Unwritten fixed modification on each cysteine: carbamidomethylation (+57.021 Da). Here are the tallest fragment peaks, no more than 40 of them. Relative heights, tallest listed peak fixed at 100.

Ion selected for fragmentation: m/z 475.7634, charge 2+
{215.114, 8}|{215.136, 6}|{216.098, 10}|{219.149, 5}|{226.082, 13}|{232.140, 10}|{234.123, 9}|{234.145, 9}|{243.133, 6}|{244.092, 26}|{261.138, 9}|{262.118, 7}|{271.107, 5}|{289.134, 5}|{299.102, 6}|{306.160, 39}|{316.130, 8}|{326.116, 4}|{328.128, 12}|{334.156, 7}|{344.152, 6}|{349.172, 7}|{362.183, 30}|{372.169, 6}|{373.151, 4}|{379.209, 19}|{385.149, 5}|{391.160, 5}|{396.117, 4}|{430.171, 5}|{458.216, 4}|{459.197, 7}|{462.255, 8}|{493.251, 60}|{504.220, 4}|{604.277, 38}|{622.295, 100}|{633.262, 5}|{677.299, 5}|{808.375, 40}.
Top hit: FVLEIDSK
Estimated confidence: 0.90
Close rivals: -
Modified residues: none
Explained intensity: 5%
Bonds covered: 3 of 7
Measured neutral mass: 949.512 Da
Order not shown by the fragments: F1-E4, S7-K8
Marked peaks: {"234.145": "y2", "349.172": "y3", "462.255": "y4", "219.149": "a2"}

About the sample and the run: Sampled organism(s): Arabidopsis thaliana. Conditions of this sample: extract: IgG bead affinity purification, in-gel tryptic digest. Digestion: trypsin. MS used: maXis.